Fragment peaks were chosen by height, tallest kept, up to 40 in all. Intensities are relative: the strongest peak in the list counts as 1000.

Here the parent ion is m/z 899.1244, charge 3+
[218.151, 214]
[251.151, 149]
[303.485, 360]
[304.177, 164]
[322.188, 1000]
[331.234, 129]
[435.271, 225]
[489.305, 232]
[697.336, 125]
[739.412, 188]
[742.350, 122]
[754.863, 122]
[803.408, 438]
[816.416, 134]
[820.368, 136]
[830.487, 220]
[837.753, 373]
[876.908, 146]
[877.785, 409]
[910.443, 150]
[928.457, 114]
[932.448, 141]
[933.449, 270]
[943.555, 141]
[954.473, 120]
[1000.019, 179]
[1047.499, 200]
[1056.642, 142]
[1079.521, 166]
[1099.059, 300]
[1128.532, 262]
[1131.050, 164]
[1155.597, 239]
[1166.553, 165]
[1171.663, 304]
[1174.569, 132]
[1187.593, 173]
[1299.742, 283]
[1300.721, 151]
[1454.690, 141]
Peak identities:
218.151 → y(2) +AK
331.234 → y(3) +I
489.305 → y(5) +GT
943.555 → y(9)
1056.642 → y(10) +L
1171.663 → y(11) +D
1000.019 → y(19)++
1131.050 → y(21)++ +M(+15.99)D
1187.593 → y(22)++ +I
837.753 → y(23)+++ +H
322.188 → b(3) +ALH
435.271 → b(4) +I
697.336 → b(6) +M(+15.99)D
954.473 → b(9) +SGI
820.368 → b(15)++
876.908 → b(16)++ +L
933.449 → b(17)++ +I
1047.499 → b(19)++ +NN
1155.597 → y(22)-CH4SO++
304.177 → b(3)-H2O
251.151 → int LH
Best hit: ALHIM(+15.99)DSGIGM(+15.99)THQDLINNLGTIAK
Confidence: confident
Other contenders: none close
Modified residues: oxidation on M5 and oxidation on M11
Precursor mass error: +1.6 ppm
Neutral mass: 2694.351 Da
Residues whose order the peaks leave open: A1-L2, M5-D6, S7-I9, G10-Q14, G21-T22, A24-K25

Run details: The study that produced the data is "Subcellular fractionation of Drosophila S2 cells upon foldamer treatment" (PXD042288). Species: Drosophila melanogaster. Sample conditions: material: cultured cells; medium: Schneider's Drosophila medium; time: 48 h. Proteins were digested with trypsin. The fragmentation method was HCD, and the measurements were made on Q Exactive HF.